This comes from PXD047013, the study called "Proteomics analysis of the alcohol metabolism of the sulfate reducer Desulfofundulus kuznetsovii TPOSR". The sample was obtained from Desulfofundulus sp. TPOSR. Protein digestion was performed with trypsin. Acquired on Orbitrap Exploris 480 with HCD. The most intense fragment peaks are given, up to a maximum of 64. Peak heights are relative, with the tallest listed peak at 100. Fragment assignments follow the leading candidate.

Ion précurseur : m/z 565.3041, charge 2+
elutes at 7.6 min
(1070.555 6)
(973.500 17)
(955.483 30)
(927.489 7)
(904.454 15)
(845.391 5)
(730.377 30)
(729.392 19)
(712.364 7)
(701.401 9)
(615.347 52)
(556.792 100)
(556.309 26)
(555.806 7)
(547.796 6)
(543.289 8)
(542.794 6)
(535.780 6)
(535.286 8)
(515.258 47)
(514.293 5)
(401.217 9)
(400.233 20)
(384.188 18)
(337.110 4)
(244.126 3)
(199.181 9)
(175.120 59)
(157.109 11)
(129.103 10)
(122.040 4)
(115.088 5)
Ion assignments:
157.11: y_1-H2O
175.12: y_1
384.19: y_3-NH3
400.23: b_3
401.22: y_3
514.29: y_4
515.26: b_4
556.79: prec-NH3^2+
615.35: y_5
701.40: a_6
712.36: b_6-NH3
729.39: b_6
730.38: y_6
927.49: a_8
955.48: b_8
973.50: y_8
ID: RKDDTLPER, near certain, 99%
Modifications: none; Molecular formula: C46H80N16O17; Calculated mass: 1128.5887 Da; Precursor mass error: +4.3 ppm; Explained intensity: 77%; Bond coverage: 6 of 8; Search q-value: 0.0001; Source protein: Aldehyde ferredoxin oxidoreductase (GFC01_00380, A0A6N7ILA7); Order taken from the database: K2-D3, P7-E8